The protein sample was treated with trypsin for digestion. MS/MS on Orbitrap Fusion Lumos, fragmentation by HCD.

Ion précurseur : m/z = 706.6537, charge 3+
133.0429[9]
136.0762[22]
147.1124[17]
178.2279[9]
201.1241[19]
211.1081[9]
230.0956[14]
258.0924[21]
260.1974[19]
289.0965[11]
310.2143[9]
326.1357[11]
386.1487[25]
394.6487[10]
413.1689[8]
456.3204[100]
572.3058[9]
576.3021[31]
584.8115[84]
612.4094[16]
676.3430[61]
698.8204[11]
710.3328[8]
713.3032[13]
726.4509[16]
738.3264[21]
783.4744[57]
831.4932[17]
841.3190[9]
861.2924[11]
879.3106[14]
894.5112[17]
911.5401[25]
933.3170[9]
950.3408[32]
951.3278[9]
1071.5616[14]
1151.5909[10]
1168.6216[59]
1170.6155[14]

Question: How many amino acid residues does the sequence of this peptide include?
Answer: 19 residues.

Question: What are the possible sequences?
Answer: EVDSC[Carbamidomethyl]QC[Carbamidomethyl]APC[Carbamidomethyl]QGNGVPVLK, secure

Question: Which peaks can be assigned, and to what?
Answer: 133.0429: imm C(cam), 147.1124: y1+, 201.1241: a2+, 211.1081: b2-H2O+, 230.0956: int PC[Carbamidomethyl]-CO, 258.0924: int PC[Carbamidomethyl], 260.1974: y2+, 289.0965: int C[Carbamidomethyl]Q, 310.2143: int PVL, 326.1357: b3-H2O+, 386.1487: int PC[Carbamidomethyl]Q, 413.1689: b4-H2O+, 456.3204: y4+, 576.3021: y11-NH3++, 584.8115: y11++, 612.4094: y6+, 726.4509: y7+, 783.4744: y8+, 861.2924: b7-H2O+, 879.3106: b7+, 894.5112: y9-NH3+, 911.5401: y9+, 933.3170: b8-NH3+, 950.3408: b8+, 1071.5616: y10+, 1151.5909: y11-NH3+, 1168.6216: y11+

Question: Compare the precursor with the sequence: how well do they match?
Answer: Theoretical m/z 706.6519; mass error +2.5 ppm.

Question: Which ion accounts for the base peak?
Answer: What appears at m/z 456.3204 is y4+, namely the last 4 residues (PVLK), charge 1+.

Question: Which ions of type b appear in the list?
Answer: b7 and b8.